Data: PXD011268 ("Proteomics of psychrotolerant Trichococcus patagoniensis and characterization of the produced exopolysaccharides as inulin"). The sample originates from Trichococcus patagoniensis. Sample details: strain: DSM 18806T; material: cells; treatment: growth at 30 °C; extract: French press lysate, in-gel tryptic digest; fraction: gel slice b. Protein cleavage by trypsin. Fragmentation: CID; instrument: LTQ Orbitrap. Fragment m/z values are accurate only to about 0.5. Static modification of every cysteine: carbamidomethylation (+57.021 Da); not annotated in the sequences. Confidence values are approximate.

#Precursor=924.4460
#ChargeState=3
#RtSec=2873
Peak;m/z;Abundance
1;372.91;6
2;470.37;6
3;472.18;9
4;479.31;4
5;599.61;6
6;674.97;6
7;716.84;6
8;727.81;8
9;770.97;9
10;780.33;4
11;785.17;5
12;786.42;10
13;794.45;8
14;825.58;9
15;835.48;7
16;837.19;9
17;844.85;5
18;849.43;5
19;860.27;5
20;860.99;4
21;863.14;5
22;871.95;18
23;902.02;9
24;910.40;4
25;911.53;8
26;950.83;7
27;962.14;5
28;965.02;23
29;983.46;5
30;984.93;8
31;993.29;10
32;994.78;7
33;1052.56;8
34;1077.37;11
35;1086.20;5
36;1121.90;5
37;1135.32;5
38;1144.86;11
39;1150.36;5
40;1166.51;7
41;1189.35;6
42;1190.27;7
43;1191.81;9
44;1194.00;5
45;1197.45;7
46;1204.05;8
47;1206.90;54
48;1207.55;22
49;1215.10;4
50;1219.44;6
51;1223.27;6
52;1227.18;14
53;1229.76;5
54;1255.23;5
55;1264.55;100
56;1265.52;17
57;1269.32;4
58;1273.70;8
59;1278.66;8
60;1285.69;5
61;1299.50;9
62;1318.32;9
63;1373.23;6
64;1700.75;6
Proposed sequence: GNFFSGVKNPYLESSDWGWQIDPK, high
Mods: none
Molecular formula: C129H179N31O38
Precursor error: +4.8 ppm
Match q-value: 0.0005
Protein: 6-phospho-beta-glucosidase (C8U37_11659, A0A2T5IFU4)
Location: 336-359
Organism: Trichococcus patagoniensis
Fragment annotation: [(472.18, "y(4)"), (786.42, "y(6)"), (1318.32, "y(11)"), (1227.18, "y(21)++"), (837.19, "b(8)"), (770.97, "b(14)++"), (871.95, "b(16)++"), (965.02, "b(17)++"), (993.29, "b(18)++"), (1150.36, "b(20)++"), (1206.90, "b(21)++"), (1264.55, "b(22)++"), (902.02, "y(15)-H2O++"), (1077.37, "b(19)-H2O++"), (984.93, "b(18)-NH3++ or b(18)-H2O++")]